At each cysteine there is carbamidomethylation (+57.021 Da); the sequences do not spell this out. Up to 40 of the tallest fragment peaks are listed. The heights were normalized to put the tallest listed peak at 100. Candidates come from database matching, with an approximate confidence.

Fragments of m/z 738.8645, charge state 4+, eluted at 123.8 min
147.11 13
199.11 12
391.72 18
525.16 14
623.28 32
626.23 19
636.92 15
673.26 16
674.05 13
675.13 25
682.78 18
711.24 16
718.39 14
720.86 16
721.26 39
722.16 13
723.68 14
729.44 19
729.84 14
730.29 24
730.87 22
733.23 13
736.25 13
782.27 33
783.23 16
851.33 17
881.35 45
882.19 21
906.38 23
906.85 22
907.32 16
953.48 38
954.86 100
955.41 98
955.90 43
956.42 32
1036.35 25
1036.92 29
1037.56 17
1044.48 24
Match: VGHCTNIVYPPCDVQTFLDIPLHEK (prob. 0.90)
Modified residues: only the fixed ones; Elemental formula: C132H202N34O39S2; Calculated mass: 2951.4310 Da; Mass error: -0.7 ppm; Share of listed intensity explained: 42%; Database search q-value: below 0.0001
Ion assignments:
| m/z | ion |
|---|---|
| 954.86 | y16²⁺ |
| 881.35 | b8 |
| 782.27 | b7 |
| 623.28 | y5 |
| 1036.92 | y17²⁺ |
| 1044.48 | b9 |
| 906.38 | y15²⁺ |
| 882.19 | b8 iso1 |
| 391.72 | b7²⁺ |
| 851.33 | y7 |
| 783.23 | b7 iso1 |
| 720.86 | y12²⁺ |
| 636.92 | y16³⁺ |
| 718.39 | y6-H2O |
| 147.11 | y1 |
| 736.25 | y6 |

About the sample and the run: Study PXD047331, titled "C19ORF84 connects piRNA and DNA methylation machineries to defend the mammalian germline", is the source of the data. The origin of the sample is Mus musculus. Protease used: trypsin. Instrument used: Orbitrap Fusion Lumos. Fragmentation used: HCD. The fragment scans are low resolution (about ±0.5 m/z).